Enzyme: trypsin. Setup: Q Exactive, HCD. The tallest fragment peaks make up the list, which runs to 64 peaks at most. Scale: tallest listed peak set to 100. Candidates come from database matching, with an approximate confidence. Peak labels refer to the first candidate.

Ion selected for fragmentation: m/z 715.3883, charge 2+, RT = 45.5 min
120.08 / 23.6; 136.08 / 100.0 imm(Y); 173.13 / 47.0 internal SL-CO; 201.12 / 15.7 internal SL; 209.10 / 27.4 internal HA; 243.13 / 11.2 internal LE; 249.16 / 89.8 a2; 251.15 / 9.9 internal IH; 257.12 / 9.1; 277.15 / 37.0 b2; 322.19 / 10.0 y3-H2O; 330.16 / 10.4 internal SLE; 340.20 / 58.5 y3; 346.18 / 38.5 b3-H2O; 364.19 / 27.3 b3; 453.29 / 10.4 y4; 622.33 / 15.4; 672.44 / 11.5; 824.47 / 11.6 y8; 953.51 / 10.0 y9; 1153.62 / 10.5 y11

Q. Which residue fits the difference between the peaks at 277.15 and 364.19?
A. The gap is 87.04, which matches serine (S), residue mass 87.03.

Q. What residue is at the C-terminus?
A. Leucine or isoleucine, L/I.

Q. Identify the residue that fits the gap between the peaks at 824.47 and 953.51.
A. Taking the difference yields 129.04, in agreement with glutamate (E), residue mass 129.04.

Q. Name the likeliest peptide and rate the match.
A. LYSLEANSVIHAL
Certainty: 0.99

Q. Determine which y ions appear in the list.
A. y3, y4, y8, y9 and y11.